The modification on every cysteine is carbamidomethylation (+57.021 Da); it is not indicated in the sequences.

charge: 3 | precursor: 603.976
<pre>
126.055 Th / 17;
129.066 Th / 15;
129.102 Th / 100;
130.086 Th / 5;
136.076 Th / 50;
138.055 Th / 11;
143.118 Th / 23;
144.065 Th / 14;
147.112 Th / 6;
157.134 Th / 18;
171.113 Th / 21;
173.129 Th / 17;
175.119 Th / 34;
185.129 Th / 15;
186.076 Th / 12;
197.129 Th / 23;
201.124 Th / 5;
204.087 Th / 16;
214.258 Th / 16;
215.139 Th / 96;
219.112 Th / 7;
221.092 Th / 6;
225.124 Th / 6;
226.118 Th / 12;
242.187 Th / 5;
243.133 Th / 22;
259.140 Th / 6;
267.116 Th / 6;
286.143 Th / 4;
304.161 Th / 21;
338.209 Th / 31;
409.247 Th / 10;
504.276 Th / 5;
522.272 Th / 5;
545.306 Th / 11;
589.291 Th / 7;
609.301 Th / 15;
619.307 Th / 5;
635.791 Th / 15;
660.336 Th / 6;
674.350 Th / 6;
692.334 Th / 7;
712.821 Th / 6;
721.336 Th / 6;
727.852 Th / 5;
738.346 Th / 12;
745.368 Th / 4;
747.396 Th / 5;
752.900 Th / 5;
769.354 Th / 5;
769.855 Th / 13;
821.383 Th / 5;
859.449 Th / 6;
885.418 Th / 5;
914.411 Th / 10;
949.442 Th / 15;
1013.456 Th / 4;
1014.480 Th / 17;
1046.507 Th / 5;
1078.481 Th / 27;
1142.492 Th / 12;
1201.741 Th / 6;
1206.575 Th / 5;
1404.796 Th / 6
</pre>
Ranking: {"EILAIKEQM(+15.99)ESVM(+15.99)TR": "almost certain"}
Calculated monoisotopic mass: 1808.9012 Da
Bonds covered: 8 of 14
From protein: C-type lectin domain-containing protein (DPMN_100969, A0A9D4R7X0)
Protein positions: 158-172
Taxon: Dreissena polymorpha
Neutral mass: 1808.906 Da
Stretches of unproven order: E1-I2, K6-M9, V12-T14
Fragment matches: [(175.119, "y1"), (215.139, "a2"), (225.124, "b2-H2O"), (243.133, "b2"), (259.140, "y2-NH3"), (338.209, "b3-H2O"), (409.247, "b4-H2O"), (522.272, "y4"), (545.306, "y5-CH4SO"), (609.301, "y5"), (635.791, "y10++"), (660.336, "y11-CH4SO++"), (674.350, "y6-CH4SO"), (692.334, "y11++"), (727.852, "y12++"), (738.346, "y6"), (821.383, "y7-CH4SO"), (949.442, "y8-CH4SO"), (1078.481, "y9-CH4SO"), (1206.575, "y10-CH4SO")]

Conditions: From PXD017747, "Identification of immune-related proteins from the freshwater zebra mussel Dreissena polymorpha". The specimen is from Dreissena polymorpha. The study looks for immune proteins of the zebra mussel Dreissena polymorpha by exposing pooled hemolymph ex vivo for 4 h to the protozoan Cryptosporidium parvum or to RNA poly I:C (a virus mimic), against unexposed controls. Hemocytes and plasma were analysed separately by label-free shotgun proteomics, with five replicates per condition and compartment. The enzyme used for digestion was trypsin. The data come from Q Exactive HF.